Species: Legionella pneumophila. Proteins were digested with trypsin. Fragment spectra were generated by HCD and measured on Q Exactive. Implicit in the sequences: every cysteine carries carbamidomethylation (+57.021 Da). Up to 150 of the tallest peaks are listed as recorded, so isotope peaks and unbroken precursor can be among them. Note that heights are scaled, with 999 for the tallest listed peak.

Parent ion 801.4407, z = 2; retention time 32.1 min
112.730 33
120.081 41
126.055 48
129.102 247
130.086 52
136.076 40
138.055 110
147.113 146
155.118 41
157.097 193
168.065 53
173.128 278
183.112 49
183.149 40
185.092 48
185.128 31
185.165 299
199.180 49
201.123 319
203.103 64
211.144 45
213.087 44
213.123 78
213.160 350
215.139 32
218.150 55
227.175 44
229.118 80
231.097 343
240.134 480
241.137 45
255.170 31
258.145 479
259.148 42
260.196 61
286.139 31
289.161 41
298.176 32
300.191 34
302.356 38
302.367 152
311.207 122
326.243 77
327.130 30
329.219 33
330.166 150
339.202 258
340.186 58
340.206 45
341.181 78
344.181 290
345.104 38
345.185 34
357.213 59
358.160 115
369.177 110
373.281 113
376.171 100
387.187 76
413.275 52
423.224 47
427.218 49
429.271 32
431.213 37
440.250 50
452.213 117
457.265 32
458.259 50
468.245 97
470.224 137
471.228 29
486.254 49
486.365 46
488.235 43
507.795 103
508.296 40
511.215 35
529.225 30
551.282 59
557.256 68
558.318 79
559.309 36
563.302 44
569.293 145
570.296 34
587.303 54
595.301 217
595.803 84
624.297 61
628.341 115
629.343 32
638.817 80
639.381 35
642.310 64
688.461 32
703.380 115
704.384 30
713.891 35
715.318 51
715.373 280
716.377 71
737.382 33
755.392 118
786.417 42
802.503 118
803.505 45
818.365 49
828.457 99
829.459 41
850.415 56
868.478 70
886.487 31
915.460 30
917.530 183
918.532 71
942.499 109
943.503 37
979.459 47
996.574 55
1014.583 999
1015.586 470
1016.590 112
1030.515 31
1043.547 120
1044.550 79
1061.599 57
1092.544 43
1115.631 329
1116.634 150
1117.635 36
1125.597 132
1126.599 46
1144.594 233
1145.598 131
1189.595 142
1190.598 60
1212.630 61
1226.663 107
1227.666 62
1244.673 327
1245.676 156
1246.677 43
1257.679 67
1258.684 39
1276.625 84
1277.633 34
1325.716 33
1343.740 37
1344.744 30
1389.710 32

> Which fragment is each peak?
129.102	y1-H2O
130.086	y1-NH3
147.113	y1
185.165	a2
201.123	y2-NH3
213.160	b2
218.150	y2
326.243	b3
413.275	b4
563.302	y10-CH4SO^2
595.301	y10^2
595.803	y10^2 isotope
638.817	y11^2
639.381	y6-CH4SO
703.380	y6
704.384	y6 isotope
786.417	y7-CH4SO
850.415	y7
915.460	y8-CH4SO
979.459	y8
1092.544	y9
1125.597	y10-CH4SO
1126.599	y10-CH4SO isotope
1189.595	y10
1190.598	y10 isotope
1212.630	y11-CH4SO
1276.625	y11
1277.633	y11 isotope
1325.716	y12-CH4SO
1389.710	y12

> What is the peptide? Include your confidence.
VIISPLEM(ox)PM(ox)QLAK
ID confidence: very likely
Close rivals: none in contention

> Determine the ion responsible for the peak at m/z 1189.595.
Ion: y10. m/z: 1189.595. Corresponds to the last 10 residues (PLEMPMQLAK), charge 1+.